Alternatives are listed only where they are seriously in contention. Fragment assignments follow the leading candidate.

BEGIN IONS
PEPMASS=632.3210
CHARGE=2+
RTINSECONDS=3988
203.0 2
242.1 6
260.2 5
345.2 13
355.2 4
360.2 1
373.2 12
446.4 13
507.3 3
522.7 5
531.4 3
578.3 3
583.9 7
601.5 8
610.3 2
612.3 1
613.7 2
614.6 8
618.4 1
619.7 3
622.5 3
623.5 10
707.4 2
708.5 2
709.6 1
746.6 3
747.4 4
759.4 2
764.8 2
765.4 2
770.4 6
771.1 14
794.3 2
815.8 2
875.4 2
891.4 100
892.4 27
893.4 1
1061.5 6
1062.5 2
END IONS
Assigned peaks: 360.2 y3 +ANR; 507.3 y4 +F; 707.4 y6 +AE; 794.3 y7 +S; 891.4 y8 +P; 446.4 y8^2; 531.4 y10^2 +GL; 203.0 b2 +TT; 260.2 b3 +G; 373.2 b4 +L; 242.1 b3-H2O; 355.2 b4-H2O; 610.3 b7-H2O; 345.2 a4; 623.5 p-H2O^2; 892.4 y8 M+1
Likeliest peptide: TTGLPSAEFANR 99%
Modified residues: none
Calculated mass: 1262.6255 Da
Bonds covered: 7 of 11
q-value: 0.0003
Measured neutral mass: 1262.627 Da
Residues the ladder does not order: A7-E8, A10-R12

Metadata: enzyme=trypsin. The measurements used LTQ Orbitrap as the mass spectrometer and CID for fragmentation. Fragment m/z values are accurate only to about 0.5.